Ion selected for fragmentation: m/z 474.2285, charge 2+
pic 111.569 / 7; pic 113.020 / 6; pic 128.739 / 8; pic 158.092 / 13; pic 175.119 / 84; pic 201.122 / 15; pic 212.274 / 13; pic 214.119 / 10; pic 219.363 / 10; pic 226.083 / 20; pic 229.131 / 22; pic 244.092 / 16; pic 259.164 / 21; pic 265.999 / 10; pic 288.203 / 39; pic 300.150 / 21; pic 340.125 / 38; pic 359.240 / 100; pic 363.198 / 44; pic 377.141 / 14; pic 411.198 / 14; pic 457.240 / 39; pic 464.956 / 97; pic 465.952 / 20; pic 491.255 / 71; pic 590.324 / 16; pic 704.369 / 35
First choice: ENNVQSTR
Assignment confidence: almost certain, 99%
Mods: none; Theoretical neutral mass: 946.4468 Da; Matched intensity: 43%; Observed mass: 946.442 Da; Residues the ladder does not order: E1-N2, S6-T7
Assigned peaks:
158.092,y1-NH3+
175.119,y1+
214.119,internal NV
226.083,b2-H2O+
244.092,b2+
340.125,b3-H2O+
363.198,y3+
491.255,y4+
590.324,y5+
704.369,y6+

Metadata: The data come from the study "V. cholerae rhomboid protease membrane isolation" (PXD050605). Sample organism: Vibrio cholerae O1 biovar El Tor str. N16961. Recorded for this sample: strain: N16961; material: membrane fraction; fraction: gel band 10. The digesting enzyme was trypsin. Note that the instrument was Orbitrap Fusion Lumos.